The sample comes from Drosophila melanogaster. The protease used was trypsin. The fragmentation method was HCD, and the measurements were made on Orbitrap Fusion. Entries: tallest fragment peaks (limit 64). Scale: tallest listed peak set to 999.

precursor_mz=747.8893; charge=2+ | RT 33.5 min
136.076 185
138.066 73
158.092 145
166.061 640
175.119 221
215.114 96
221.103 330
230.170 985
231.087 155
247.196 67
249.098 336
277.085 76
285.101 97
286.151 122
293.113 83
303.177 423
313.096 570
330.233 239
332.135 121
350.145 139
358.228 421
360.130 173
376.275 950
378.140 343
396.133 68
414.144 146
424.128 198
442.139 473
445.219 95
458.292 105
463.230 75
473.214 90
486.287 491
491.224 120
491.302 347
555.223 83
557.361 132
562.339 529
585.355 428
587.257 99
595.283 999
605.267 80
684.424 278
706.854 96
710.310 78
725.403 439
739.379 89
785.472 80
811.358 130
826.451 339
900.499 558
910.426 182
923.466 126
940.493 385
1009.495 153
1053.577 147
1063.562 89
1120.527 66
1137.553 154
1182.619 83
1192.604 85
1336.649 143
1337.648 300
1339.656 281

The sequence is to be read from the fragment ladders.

Converting the precursor at m/z 747.8893 (2+) to neutral mass gives 1493.764 Da.

y ions in order from the C-terminus, measured from water plus a proton (19.018):
y1 175.119: +156.101 = R
y? 303.177: +128.058 = possibly Q, or A + G (order not shown)
y? 595.283: +292.106 = possibly E + Y (order not shown)
y? 710.310: +115.027 = D
y? 811.358: +101.048 = T
y? 910.426: +99.068 = V
y? 1009.495: +99.069 = V
y? 1137.553: +128.058 = Q
Final y -> MH+: 357.22 = Q with the terminal +229.16

Reading the b ions from the N-terminus, with a proton (1.007) as the start:
b1 358.228: +357.221 = Q with the terminal +229.16
b2 486.287: +128.059 = Q
b3 585.355: +99.068 = V
b4 684.424: +99.069 = V
b5 785.472: +101.048 = T
b6 900.499: +115.027 = D
b7 1063.562: +163.063 = Y
b8 1192.604: +129.042 = E
From: last b ion; to: whole peptide (MH+ - H2O); difference: 284.16 = possibly Q + R (order not shown)

Result: [TMT6plex]-QQVVTDYE[128.058]R, incomplete where a mass is shown.

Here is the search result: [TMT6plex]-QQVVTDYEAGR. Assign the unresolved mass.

128.058 Da is AG, whose residues add up to 128.059.
Its calculated mass is 1493.768 Da, and the precursor gives 1493.764.

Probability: 99%
Assignments:
  136.076 immonium Y
  158.092 y1-NH3
  175.119 y1
  215.114 y2-NH3
  230.170 whole tag
  286.151 y3-NH3
  303.177 y3
  330.233 a1
  358.228 b1
  458.292 a2
  486.287 b2
  557.361 a3
  585.355 b3
  595.283 y5
  684.424 b4
  710.310 y6
  739.379 precursor-NH3^2+
  785.472 b5
  811.358 y7
  900.499 b6
  910.426 y8
  1009.495 y9
  1063.562 b7
  1120.527 y10-NH3
  1137.553 y10
  1192.604 b8